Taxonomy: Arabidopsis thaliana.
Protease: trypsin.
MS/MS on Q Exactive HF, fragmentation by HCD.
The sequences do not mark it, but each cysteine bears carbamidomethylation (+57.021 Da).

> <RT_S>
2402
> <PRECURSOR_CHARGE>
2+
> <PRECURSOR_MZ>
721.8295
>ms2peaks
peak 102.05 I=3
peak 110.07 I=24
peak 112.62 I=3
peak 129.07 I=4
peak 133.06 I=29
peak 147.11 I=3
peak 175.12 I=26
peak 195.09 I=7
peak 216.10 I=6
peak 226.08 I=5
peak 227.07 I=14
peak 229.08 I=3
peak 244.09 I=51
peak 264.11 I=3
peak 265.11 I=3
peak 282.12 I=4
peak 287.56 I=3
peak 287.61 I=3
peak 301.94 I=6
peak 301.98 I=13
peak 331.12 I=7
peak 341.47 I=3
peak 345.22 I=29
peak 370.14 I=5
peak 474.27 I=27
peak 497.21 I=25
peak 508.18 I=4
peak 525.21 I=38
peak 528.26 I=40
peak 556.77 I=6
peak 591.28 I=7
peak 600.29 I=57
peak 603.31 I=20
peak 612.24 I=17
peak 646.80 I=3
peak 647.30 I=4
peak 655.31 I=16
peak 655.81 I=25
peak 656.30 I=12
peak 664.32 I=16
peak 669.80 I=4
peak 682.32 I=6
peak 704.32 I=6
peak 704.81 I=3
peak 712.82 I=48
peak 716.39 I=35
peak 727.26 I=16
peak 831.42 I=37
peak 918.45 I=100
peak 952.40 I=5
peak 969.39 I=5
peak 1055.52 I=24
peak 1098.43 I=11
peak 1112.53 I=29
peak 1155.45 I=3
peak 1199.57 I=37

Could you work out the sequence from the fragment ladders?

The precursor ion at m/z 721.8295 carries charge 2+, so its neutral mass is 1441.644 Da.

We read the y series from the C-terminus, starting from water plus a proton (19.018):
y1 175.12: +156.10 = R
y3 345.22: +170.10 = a gap, perhaps A + V, or G + L/I
y4 474.27: +129.05 = E
y5 603.31: +129.04 = E
y6 716.39: +113.08 = L/I
y7 831.42: +115.03 = D
y8 918.45: +87.03 = S
y9 1055.52: +137.07 = H
y10 1112.53: +57.01 = G
y11 1199.57: +87.04 = S
Subtract the last y ion from the whole peptide (MH+): 243.08 = a gap, perhaps D + Q, or E + N, or G + W

b-ion series, N-terminus onward, starting at 1.007 (a proton):
b2 244.09: +243.08 = a gap, perhaps D + Q, or E + N, or G + W
b3 331.12: +87.03 = S
b5 525.21: +194.09 = a gap, perhaps G + H, or P + P
b6 612.24: +87.03 = S
b7 727.26: +115.02 = D
b9 969.39: +242.13 = a gap, perhaps E + L/I, or K + N
b10 1098.43: +129.04 = E
b11 1155.45: +57.02 = G
Last b ion to MH+ minus water: 269.19 = a gap, perhaps L/I + R

From b 1155.45, y 175.12 and the neutral mass: 113.09 = L/I

What the steps support is {243.08}SGHSDLEEGLR; they leave the rest open. L = Leu or Ile.

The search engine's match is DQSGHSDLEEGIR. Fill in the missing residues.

The gap of 243.08 is DQ, calculated 243.086.
Its calculated mass is 1441.643 Da, and the precursor gives 1441.644.

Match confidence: almost certain, 99%
Annotation: 175.12 y1 +R, 345.22 y3 +GI, 474.27 y4 +E, 603.31 y5 +E, 716.39 y6 +L, 831.42 y7 +D, 918.45 y8 +S, 1055.52 y9 +H, 528.26 y9 2+, 1112.53 y10 +G, 556.77 y10 2+, 1199.57 y11 +S, 600.29 y11 2+, 664.32 y12 2+ +Q, 244.09 b2 +DQ, 331.12 b3 +S, 525.21 b5 +GH, 612.24 b6 +S, 727.26 b7 +D, 969.39 b9 +LE, 1098.43 b10 +E, 1155.45 b11 +G, 591.28 y11-H2O 2+, 655.31 y12-H2O 2+, 655.81 y12-NH3 2+, 226.08 b2-H2O, 227.07 b2-NH3, 370.14 b4-H2O, 508.18 b5-NH3, 216.10 a2, 497.21 a5, 712.82 p-H2O 2+, 195.09 GH internal, 264.11 SGH-H2O internal, 282.12 SGH internal, 110.07 imm(H)